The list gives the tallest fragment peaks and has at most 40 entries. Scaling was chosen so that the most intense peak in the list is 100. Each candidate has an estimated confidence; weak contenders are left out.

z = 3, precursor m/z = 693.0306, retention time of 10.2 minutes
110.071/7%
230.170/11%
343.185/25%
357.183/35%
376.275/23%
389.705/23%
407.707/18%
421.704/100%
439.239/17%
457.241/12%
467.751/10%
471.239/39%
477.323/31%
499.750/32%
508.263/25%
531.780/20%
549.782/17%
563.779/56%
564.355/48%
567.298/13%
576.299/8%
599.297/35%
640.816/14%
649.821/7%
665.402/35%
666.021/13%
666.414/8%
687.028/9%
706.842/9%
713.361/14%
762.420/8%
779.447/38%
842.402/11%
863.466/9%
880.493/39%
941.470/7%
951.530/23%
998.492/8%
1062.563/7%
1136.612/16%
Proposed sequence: (tmt)-QM(ox)AHEVGQATNTSTK(tmt), moderate, 70% / (tmt)-M(ox)QAHEVGQATNTSTK(tmt), very weak, 25%
Precursor neutral mass: 2076.070 Da
Fragment assignments (top candidate):
mz,ion
110.071,immonium H
230.170,intact tag
357.183,b4++
376.275,y1+
421.704,b5++
467.751,y7-NH3++
471.239,b6++
477.323,y2+
499.750,b7++
531.780,y8-NH3++
563.779,b8++
564.355,y3+
576.299,b3+
599.297,b9++
640.816,b10-H2O++
649.821,b10++
665.402,y4+
687.028,precursor-H2O+++
706.842,b11++
713.361,b4+
762.420,y5-NH3+
779.447,y5+
842.402,b5+
863.466,y6-NH3+
880.493,y6+
941.470,b6+
951.530,y7+
998.492,b7+
1062.563,y8-NH3+
1136.612,y9+

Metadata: The sample analysed here came from Oceanidesulfovibrio marinus. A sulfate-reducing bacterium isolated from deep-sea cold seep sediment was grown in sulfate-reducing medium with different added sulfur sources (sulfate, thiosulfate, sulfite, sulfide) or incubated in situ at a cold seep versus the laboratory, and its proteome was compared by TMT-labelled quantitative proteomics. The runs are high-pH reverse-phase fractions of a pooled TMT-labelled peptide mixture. Conditions of this sample: run type: fraction series; strain: CS1; material: cells. Digestion protease: trypsin. Instrument: Q Exactive Plus, HCD.